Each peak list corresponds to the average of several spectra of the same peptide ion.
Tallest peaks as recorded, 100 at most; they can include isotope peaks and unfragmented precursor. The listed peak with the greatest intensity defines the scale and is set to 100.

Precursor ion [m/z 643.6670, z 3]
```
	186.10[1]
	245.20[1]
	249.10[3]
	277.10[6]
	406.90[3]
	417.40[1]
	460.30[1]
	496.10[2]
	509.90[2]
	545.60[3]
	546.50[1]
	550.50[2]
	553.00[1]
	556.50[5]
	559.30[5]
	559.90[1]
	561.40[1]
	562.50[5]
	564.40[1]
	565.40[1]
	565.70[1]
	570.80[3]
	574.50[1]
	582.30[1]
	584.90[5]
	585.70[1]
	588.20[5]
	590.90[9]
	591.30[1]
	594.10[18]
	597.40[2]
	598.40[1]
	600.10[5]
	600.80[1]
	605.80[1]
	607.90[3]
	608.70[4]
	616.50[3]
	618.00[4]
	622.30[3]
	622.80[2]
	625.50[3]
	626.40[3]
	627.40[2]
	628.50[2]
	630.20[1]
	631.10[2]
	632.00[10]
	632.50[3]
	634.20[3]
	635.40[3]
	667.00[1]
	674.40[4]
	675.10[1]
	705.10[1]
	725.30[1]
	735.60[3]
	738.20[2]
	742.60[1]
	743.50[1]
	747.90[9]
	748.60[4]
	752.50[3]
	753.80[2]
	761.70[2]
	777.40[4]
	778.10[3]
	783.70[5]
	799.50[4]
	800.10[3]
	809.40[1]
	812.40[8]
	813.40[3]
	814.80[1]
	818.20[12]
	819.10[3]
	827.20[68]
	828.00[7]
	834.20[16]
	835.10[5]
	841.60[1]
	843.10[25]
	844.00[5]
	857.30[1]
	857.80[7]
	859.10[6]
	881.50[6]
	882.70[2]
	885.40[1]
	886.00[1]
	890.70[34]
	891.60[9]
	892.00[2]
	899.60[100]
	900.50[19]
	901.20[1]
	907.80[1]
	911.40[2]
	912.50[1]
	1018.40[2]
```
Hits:
1. FESAFLSHVVSQHQSLL - confident, 99%
Mods: none; Explained intensity: 52%; Source protein: ATP synthase F(1) complex subunit alpha, mitochondrial (Atp5f1a, P15999); Position in protein: 507-523; Organism: Rattus norvegicus; Stretches of unproven order: F1-E2, S3-A4, S7-V9, S11-H13
Annotation: 812.40 [y7+] | 911.40 [y8+] | 618.00 [y11++] | 674.40 [y12++] | 747.90 [y13++] | 827.20 [y15++] | 277.10 [b2+] | 509.90 [b9++] | 559.30 [b10++] | 735.60 [b13++] | 799.50 [b14++] | 843.10 [b15++] | 899.60 [b16++] | 818.20 [y15-H2O++] | 834.20 [b15-H2O++] | 249.10 [a2+] | 594.10 [b11-H2O++ or b16-H2O+++] | 813.40 [y7+ 13C] | 912.50 [y8+ 13C]

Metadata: The sample is from Rattus norvegicus. Fragment ions were generated by CID. Low-resolution MS/MS; allow 0.5 m/z on fragment masses.